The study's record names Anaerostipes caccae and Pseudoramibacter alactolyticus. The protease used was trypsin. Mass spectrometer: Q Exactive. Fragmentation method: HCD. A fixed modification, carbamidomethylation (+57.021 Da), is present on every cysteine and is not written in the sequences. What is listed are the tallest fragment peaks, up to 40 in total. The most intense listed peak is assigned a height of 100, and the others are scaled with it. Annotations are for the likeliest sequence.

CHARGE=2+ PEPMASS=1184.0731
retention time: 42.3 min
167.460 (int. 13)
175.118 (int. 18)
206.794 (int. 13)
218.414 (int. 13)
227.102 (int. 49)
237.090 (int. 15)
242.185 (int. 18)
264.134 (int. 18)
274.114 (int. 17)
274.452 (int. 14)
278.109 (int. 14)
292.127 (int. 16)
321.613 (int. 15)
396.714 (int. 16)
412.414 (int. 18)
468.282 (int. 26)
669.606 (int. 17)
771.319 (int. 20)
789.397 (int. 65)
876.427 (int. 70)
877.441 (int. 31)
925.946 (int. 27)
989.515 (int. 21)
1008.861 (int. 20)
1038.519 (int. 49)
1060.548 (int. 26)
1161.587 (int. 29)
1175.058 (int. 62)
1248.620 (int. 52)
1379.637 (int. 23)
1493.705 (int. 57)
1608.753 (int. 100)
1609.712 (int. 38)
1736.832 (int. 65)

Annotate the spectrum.
175.118 [y(1)] | 789.397 [y(7)] | 876.427 [y(8)] | 989.515 [y(9)] | 1060.548 [y(10)] | 1161.587 [y(11)] | 1248.620 [y(12)] | 1493.705 [y(14)] | 1608.753 [y(15)] | 1736.832 [y(16)] | 1038.519 [y(19) 2+] | 292.127 [b(2)] | 274.114 [b(2)-H2O] | 264.134 [a(2)] | 1175.058 [p-H2O 2+] | 227.102 [internal-PE] | 242.185 [internal-LK] | 468.282 [internal-PELK]

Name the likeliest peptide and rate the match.
QYPELKDNMSTALSPMGELSR (confident)

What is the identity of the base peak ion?
Ion y(15) is the peak at m/z 1608.753: the last 15 residues (DNMSTALSPMGELSR), charge 1+.

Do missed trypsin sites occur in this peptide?
1; cleavage was missed after K6.

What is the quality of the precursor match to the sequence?
+3.0 ppm, based on a calculated m/z of 1184.0696.

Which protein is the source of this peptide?
4Fe-4S binding domain protein (HMP0721_1831, E6MIJ6, Pseudoramibacter alactolyticus), residues 286 to 306.